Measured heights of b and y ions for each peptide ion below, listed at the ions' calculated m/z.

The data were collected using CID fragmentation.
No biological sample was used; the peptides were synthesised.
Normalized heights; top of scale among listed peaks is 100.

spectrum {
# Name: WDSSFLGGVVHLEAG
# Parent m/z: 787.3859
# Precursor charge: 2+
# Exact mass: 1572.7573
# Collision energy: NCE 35
idx	m/z	Rel. Int. %	Ion
1	838.442	100	y9
2	749.870	100	b14^2
3	714.351	70	b13^2
4	951.526	51	y10
5	736.330	41	b6
6	1272.658	25	y13
7	625.330	25	y6
8	526.262	23	y5
9	1185.569	19	b11
10	1185.626	19	y12
11	1098.594	16	y11
12	1048.510	12	b10
13	949.441	12	b9
14	623.246	11	b5
15	724.399	10	y7
16	1298.653	10	b12
17	636.833	9	y13^2
18	389.146	7	b3
19	389.203	7	y4
20	302.114	7	b2
21	1387.685	4	y14
22	593.288	4	b11^2
23	593.317	4	y12^2
24	1427.695	4	b13
25	850.373	3	b8
26	476.178	1	b4
27	476.267	1	y10^2
28	793.352	1	b7
29	276.119	1	y3
30	549.801	1	y11^2
31	391.214	1	y8^2
32	781.420	1	y8
}

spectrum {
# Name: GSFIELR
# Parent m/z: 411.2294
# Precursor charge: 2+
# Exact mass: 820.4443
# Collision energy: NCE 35
idx	m/z	Rel. Int. %	Ion
1	339.203	100	y5^2
2	530.330	60	y4
3	417.246	43	y3
4	677.398	31	y5
5	288.203	20	y2
6	292.129	17	b3
7	534.256	9	b5
8	175.119	7	y1
9	647.340	7	b6
10	405.213	6	b4
11	145.061	5	b2
12	382.719	4	y6^2
13	265.668	1	y4^2
14	764.430	1	y6
}

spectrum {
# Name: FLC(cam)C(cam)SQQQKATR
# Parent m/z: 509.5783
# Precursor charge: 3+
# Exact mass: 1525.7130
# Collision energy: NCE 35
idx	m/z	Rel. Int. %	Ion
1	633.788	100	y10^2
2	553.772	13	y9^2
3	690.330	8	y11^2
4	261.160	6	b2
5	473.757	6	y8^2
6	421.190	5	b3
7	626.284	3	b10^2
8	475.299	1	y4
9	430.241	1	y7^2
10	347.204	1	y3
11	366.212	1	y6^2
12	581.221	1	b4
13	603.357	1	y5
14	590.766	1	b9^2
15	276.167	1	y2
16	668.253	1	b5
17	175.119	1	y1
18	302.182	1	y5^2
19	796.312	1	b6
20	731.416	1	y6
21	946.506	1	y8
22	238.153	1	y4^2
23	924.370	1	b7
24	1052.429	1	b8
25	859.474	1	y7
26	1180.524	1	b9
}

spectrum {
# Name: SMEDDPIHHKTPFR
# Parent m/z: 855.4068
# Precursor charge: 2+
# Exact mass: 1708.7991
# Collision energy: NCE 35
idx	m/z	Rel. Int. %	Ion
1	566.822	100	y9^2
2	785.442	49	y6
3	624.336	36	y10^2
4	1132.637	34	y9
5	648.383	29	y5
6	922.501	26	y7
7	520.288	25	y4
8	419.240	19	y3
9	925.372	17	b8
10	1190.526	15	b10
11	461.754	14	y7^2
12	1062.431	12	b9
13	681.849	11	y11^2
14	578.176	8	b5
15	788.313	7	b7
16	746.371	6	y12^2
17	348.122	4	b3
18	1035.585	4	y8
19	1247.664	3	y10
20	768.351	3	b13^2
21	463.149	3	b4
22	463.190	3	b8^2
23	1291.574	3	b11
24	518.296	2	y8^2
25	1535.695	2	b13
26	675.229	2	b6
27	646.290	1	b11^2
28	1362.691	1	y11
29	1491.734	1	y12
30	694.817	1	b12^2
31	322.187	1	y2
32	595.767	1	b10^2
33	1388.626	1	b12
}

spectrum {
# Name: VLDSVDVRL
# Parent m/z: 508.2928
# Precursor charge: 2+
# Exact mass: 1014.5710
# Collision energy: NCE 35
idx	m/z	Rel. Int. %	Ion
1	803.426	100	y7
2	387.271	28	y3
3	213.160	28	b2
4	502.298	27	y4
5	442.745	22	b8^2
6	688.399	20	y6
7	601.367	14	y5
8	328.187	13	b3
9	288.203	10	y2
10	415.219	9	b4
11	629.314	8	b6
12	458.759	4	y8^2
13	884.484	4	b8
14	916.510	4	y8
15	728.383	4	b7
16	514.287	3	b5
17	402.217	2	y7^2
18	301.187	1	y5^2
}

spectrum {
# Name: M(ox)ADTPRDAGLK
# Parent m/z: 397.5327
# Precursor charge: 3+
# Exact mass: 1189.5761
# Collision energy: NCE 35
idx	m/z	Rel. Int. %	Ion
1	486.759	100	y9^2
2	522.278	44	y10^2
3	522.743	33	b10^2
4	429.246	30	y8^2
5	378.722	15	y7^2
6	388.255	14	y4
7	503.282	9	y5
8	317.218	9	y3
9	219.080	9	b2
10	334.107	5	b3
11	330.195	4	y6^2
12	147.113	3	y1
13	466.201	3	b9^2
14	435.154	2	b4
15	931.394	2	b9
16	252.145	1	y5^2
17	260.197	1	y2
18	437.690	1	b8^2
19	159.113	1	y3^2
20	756.436	1	y7
21	688.308	1	b6
22	402.171	1	b7^2
23	803.335	1	b7
24	874.372	1	b8
25	659.383	1	y6
}

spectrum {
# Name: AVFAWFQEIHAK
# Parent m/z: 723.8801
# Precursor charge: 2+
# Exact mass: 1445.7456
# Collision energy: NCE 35
idx	m/z	Rel. Int. %	Ion
1	638.827	100	y10^2
2	872.462	91	y7
3	1058.542	80	y8
4	1129.579	26	y9
5	565.293	25	y9^2
6	355.209	20	y3
7	575.298	20	b5
8	529.775	20	y8^2
9	597.336	19	y5
10	1229.610	19	b10
11	468.293	19	y4
12	389.218	17	b4
13	318.181	17	b3
14	1092.551	17	b9
15	979.467	13	b8
16	1300.647	12	b11
17	1276.647	11	y10
18	688.362	5	y11^2
19	850.425	4	b7
20	218.150	3	y2
21	615.309	2	b10^2
22	650.827	1	b11^2
23	436.735	1	y7^2
}

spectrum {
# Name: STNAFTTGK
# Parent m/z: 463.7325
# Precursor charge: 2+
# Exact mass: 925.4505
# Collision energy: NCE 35
idx	m/z	Rel. Int. %	Ion
1	738.378	100	y7
2	553.298	47	y5
3	624.335	30	y6
4	189.087	24	b2
5	374.167	22	b4
6	406.230	18	y4
7	369.693	14	y7^2
8	305.182	8	y3
9	521.235	6	b5
10	622.283	6	b6
11	420.217	5	y8^2
12	303.130	5	b3
13	204.134	4	y2
14	723.331	2	b7
15	147.113	2	y1
16	780.352	1	b8
17	839.426	1	y8
18	277.153	1	y5^2
19	203.618	1	y4^2
}

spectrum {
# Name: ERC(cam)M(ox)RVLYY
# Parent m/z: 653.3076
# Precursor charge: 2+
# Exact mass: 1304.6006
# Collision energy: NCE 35
idx	m/z	Rel. Int. %	Ion
1	588.786	100	y8^2
2	562.771	44	b8^2
3	557.297	32	y4
4	345.145	19	y2
5	375.163	7	b5^2
6	481.239	7	b7^2
7	1020.464	5	y7
8	286.151	5	b2
9	446.182	4	b3
10	713.398	3	y5
11	424.697	3	b6^2
12	593.217	3	b4
13	860.433	2	y6
14	749.318	2	b5
15	458.229	2	y3
16	297.112	1	b4^2
17	961.471	1	b7
18	357.203	1	y5^2
19	182.081	1	y1
20	848.387	1	b6
21	1124.534	1	b8
}

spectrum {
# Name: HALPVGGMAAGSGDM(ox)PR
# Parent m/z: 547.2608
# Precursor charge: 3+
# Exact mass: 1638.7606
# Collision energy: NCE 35
idx	m/z	Rel. Int. %	Ion
1	453.237	100	b10^2
2	417.718	94	b9^2
3	684.805	82	b15^2
4	735.309	77	y7
5	481.747	71	b11^2
6	525.263	63	b12^2
7	591.255	49	y5
8	678.288	33	y6
9	382.200	31	b8^2
10	534.234	26	y4
11	763.392	25	b8
12	272.172	24	y2
13	632.352	22	b7
14	575.330	22	b6
15	806.346	20	y8
16	834.429	16	b9
17	611.271	14	y13^2
18	611.288	14	b14^2
19	504.716	12	y10^2
20	439.195	11	y9^2
21	419.207	10	y3
22	419.240	10	b4
23	518.309	10	b5
24	403.677	10	y8^2
25	659.798	6	y14^2
26	533.226	6	y11^2
27	368.158	6	y7^2
28	553.774	5	b13^2
29	905.466	5	b10
30	175.119	4	y1
31	288.169	4	b6^2
32	877.383	3	y9
33	561.737	3	y12^2
34	322.187	3	b3
35	316.679	3	b7^2
36	339.647	2	y6^2
37	716.340	2	y15^2
38	962.488	1	b11
39	296.131	1	y5^2
40	209.103	1	b2
41	210.107	1	y3^2
42	210.124	1	b4^2
43	1049.520	1	b12
44	1008.424	1	y10
45	1122.467	1	y12
46	161.597	1	b3^2
47	1221.535	1	y13
48	1221.568	1	b14
49	1106.541	1	b13
}

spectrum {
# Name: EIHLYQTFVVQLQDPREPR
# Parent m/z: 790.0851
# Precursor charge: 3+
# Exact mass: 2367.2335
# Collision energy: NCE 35
idx	m/z	Rel. Int. %	Ion
1	327.688	100	y5^2
2	856.958	56	y14^2
3	272.172	39	y2
4	654.368	35	y5
5	380.193	15	b3
6	1714.880	13	b14
7	493.277	12	b4
8	742.404	12	y12^2
9	656.340	10	b5
10	668.870	8	y11^2
11	784.399	8	b6
12	857.944	6	b14^2
13	885.446	4	b7
14	619.336	4	y10^2
15	569.802	4	y9^2
16	328.674	3	b5^2
17	1336.733	3	y11
18	736.401	3	b12^2
19	1097.568	2	b18^2
20	1032.515	2	b8
21	1131.583	2	b9
22	1230.652	2	b10
23	505.773	1	y8^2
24	984.521	1	b16^2
25	401.214	1	y3
26	1358.710	1	b11
27	385.201	1	y6^2
28	279.161	1	y4^2
29	615.830	1	b10^2
30	1599.853	1	b13
31	769.395	1	y6
32	792.928	1	y13^2
33	557.315	1	y4
34	1471.794	1	b12
35	566.295	1	b9^2
36	1138.596	1	y9
37	906.470	1	b15^2
38	443.227	1	b7^2
39	516.761	1	b8^2
40	1120.103	1	y18^2
41	449.230	1	y7^2
42	800.430	1	b13^2
43	243.134	1	b2
44	1237.665	1	y10
45	247.142	1	b4^2
}

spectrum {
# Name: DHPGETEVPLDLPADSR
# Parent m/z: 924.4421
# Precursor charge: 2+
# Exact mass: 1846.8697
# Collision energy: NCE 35
idx	m/z	Rel. Int. %	Ion
1	983.516	100	y9
2	798.399	74	y15^2
3	658.352	49	y6
4	865.369	48	b8
5	1190.532	27	b11
6	1595.791	25	y15
7	545.268	17	y5
8	1082.584	17	y10
9	1303.616	11	b12
10	1586.733	11	b15
11	1312.674	10	y12
12	766.300	10	b7
13	1211.627	6	y11
14	837.386	4	b16^2
15	773.379	4	y7
16	262.151	4	y2
17	536.210	4	b5
18	1498.738	4	y14
19	1075.505	3	b10
20	637.258	2	b6
21	886.463	2	y8
22	1441.717	2	y13
23	350.146	1	b3
24	1471.706	1	b14
25	377.178	1	y3
26	448.215	1	y4
27	962.421	1	b9
28	407.167	1	b4
29	656.841	1	y12^2
30	793.870	1	b15^2
31	1400.669	1	b13
32	1673.765	1	b16
33	736.357	1	b14^2
34	721.362	1	y13^2
35	652.312	1	b12^2
36	492.261	1	y9^2
37	538.256	1	b10^2
38	541.796	1	y10^2
39	433.188	1	b8^2
40	481.714	1	b9^2
41	606.317	1	y11^2
}

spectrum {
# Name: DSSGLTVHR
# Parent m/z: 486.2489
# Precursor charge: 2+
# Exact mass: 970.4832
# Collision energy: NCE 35
idx	m/z	Rel. Int. %	Ion
1	512.294	100	y4
2	428.735	79	y8^2
3	385.219	67	y7^2
4	682.399	38	y6
5	411.246	37	y3
6	312.178	32	y2
7	175.119	21	y1
8	625.378	20	y5
9	769.432	20	y7
10	341.703	20	y6^2
11	460.204	18	b5
12	797.379	13	b8
13	313.193	9	y5^2
14	347.120	7	b4
15	203.066	6	b2
16	561.251	5	b6
17	660.320	2	b7
18	256.651	2	y4^2
19	290.098	1	b3
20	399.193	1	b8^2
21	856.464	1	y8
}

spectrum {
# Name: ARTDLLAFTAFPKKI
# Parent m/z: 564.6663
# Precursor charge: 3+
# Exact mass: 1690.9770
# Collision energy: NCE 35
idx	m/z	Rel. Int. %	Ion
1	780.948	100	b14^2
2	741.425	77	b7
3	485.345	48	y4
4	703.450	41	y6
5	632.413	40	y5
6	670.388	38	b6
7	804.498	37	y7
8	888.494	25	b8
9	495.274	23	b9^2
10	476.287	21	y8^2
11	444.220	14	b4
12	444.751	14	b8^2
13	951.566	13	y8
14	402.753	12	y7^2
15	260.197	12	y2
16	1060.579	10	b10
17	1207.647	9	b11
18	557.304	9	b5
19	371.216	8	b7^2
20	511.805	8	y9^2
21	352.229	7	y6^2
22	388.292	6	y3
23	316.710	6	y5^2
24	624.889	5	y11^2
25	1022.603	5	y9
26	989.541	5	b9
27	732.927	4	y13^2
28	530.793	3	b10^2
29	243.176	3	y4^2
30	335.698	3	b6^2
31	716.901	2	b13^2
32	604.327	2	b11^2
33	228.146	1	b2
34	652.854	1	b12^2
35	279.156	1	b5^2
36	682.403	1	y12^2
37	1432.795	1	b13
38	329.193	1	b3
39	1135.687	1	y10
40	568.347	1	y10^2
}